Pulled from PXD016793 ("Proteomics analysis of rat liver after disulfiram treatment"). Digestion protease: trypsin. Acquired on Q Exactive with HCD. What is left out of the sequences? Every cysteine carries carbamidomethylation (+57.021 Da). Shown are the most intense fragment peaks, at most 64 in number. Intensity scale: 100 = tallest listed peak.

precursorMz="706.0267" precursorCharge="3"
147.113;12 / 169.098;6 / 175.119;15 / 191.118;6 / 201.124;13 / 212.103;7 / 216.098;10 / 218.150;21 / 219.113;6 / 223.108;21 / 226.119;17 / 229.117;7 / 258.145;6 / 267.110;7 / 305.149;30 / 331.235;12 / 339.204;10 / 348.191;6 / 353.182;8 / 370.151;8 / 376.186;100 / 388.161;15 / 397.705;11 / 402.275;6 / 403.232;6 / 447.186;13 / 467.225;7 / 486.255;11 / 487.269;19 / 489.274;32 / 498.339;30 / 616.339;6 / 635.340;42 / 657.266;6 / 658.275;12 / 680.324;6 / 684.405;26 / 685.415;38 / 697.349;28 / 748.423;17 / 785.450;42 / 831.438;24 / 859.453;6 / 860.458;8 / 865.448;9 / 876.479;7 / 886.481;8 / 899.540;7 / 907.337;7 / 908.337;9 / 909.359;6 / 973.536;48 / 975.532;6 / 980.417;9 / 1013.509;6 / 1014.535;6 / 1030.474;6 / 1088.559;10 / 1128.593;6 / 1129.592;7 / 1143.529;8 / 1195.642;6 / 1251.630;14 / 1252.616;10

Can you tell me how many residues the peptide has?
18 residues in total.

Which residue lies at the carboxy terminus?
Lysine [K].

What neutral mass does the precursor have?
2115.058 Da = 3 × (m/z − 1.00728).

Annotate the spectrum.
y1 = 147.113, y5 = 635.340, y6 = 748.423, y7 = 876.479, y8 = 973.536, y8++ = 487.269, y9 = 1088.559, y10 = 1251.630, b2 = 229.117, b4 = 486.255, b6 = 697.349, b7++ = 397.705, b8 = 865.448, b10 = 1143.529, y2-H2O = 258.145, y7-NH3 = 859.453, b3-H2O = 339.204, b6-NH3 = 680.324, a2 = 201.124, PAYD internal = 447.186

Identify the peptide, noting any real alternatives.
LDKEPNPAYDPQLPYVEK
Probability: 99%
Likely also present: SYHEEFNPPKEAMKDDITGEPLIR, 4+, precursor 704.85. Ions: y1 = 175.119, b3 = 388.161, y4 = 498.339, y6 = 684.405, y7 = 785.450, y10 = 1128.593